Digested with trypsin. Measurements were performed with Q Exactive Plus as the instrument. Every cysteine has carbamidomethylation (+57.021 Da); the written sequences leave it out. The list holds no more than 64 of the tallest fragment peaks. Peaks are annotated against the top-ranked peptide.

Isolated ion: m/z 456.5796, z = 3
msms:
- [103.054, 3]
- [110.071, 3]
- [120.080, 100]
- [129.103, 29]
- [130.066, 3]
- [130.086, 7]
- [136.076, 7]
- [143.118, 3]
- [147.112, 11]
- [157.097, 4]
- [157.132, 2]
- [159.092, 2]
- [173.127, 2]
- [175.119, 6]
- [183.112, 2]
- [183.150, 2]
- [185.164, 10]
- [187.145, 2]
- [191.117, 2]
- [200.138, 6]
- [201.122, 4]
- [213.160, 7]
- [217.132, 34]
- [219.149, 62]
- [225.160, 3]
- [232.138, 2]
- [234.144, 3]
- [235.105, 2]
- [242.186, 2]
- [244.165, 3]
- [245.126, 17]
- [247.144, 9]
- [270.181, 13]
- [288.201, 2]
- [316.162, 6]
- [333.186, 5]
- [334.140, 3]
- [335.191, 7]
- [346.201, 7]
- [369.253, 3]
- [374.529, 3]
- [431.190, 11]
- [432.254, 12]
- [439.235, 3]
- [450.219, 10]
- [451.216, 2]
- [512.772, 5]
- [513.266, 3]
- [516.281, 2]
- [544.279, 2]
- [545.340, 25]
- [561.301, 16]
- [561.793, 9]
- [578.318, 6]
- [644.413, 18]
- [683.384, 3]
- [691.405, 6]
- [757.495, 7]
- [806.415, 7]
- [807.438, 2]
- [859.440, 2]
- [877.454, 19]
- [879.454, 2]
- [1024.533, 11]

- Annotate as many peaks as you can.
  147.112 = y1; 234.144 = y2; 335.191 = y3; 450.219 = y4; 578.318 = y5; 691.405 = y6; 346.201 = y6^2+; 806.415 = y7; 877.454 = y8; 439.235 = y8^2+; 1024.533 = y9; 512.772 = y9^2+; 561.301 = y10^2+; 247.144 = b2; 129.103 = y1-18; 130.086 = y1-17; 159.092 = y3-18^2+; 859.440 = y8-18; 219.149 = a2; 217.132 = PF-28 internal; 242.186 = LK internal; 245.126 = PF internal; 334.140 = FAD internal; 431.190 = PFAD internal; 544.279 = PFADL internal; 120.080 = immonium F

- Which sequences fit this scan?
  FVPFADLKDTSK
Match confidence: very high

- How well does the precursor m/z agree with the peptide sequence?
  The expected m/z is 456.5784, making the error +2.7 ppm.

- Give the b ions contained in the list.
  b2.